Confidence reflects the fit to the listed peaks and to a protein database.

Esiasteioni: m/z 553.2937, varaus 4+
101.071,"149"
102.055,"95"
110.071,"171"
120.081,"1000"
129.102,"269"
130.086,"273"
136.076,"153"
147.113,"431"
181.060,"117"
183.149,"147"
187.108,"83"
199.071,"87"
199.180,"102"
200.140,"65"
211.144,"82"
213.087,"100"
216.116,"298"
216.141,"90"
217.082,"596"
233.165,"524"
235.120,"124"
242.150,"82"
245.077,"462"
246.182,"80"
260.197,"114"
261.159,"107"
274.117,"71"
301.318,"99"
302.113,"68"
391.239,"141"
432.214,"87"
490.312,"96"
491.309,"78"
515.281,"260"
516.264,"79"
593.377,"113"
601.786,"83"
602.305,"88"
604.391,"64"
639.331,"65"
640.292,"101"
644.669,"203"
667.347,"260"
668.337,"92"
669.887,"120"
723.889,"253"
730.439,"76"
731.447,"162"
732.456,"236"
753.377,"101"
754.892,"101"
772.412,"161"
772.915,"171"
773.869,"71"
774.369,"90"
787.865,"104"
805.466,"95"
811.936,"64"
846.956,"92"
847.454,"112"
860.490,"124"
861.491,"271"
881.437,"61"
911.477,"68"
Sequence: FLQEALTMRQFDHPHIVK
ID confidence: 90%
PTMs: none; Calculated mass: 2209.1466 Da; Error: -0.4 ppm; Share of listed intensity explained: 35%; Bond coverage: 8 of 17; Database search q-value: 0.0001; Protein: Focal adhesion kinase 1 (Ptk2, P34152); Species: Mus musculus; Residues the ladder does not order: F1-L2, A5-L6, T7-D12, P14-I16
Assigned peaks: 147.11 y1 | 246.18 y2 | 593.38 y5 | 730.44 y6 | 754.89 y12++ | 846.96 y14++ | 911.48 y15++ | 261.16 b2 | 129.10 y1-H2O | 130.09 y1-NH3 | 233.17 a2 | 101.07 immonium Q | 102.06 immonium E | 110.07 immonium H | 120.08 immonium F | 847.45 y14++ M+1

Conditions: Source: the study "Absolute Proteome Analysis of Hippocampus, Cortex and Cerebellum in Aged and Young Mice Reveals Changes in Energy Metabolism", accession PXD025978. Sample organism: Mus musculus. Experimental condition: strain: C57BL/10J; extract: SDS lysate, MED FASP LysC and trypsin digest. Peptides were produced with trypsin as the protease. Acquired on Q Exactive HF with HCD.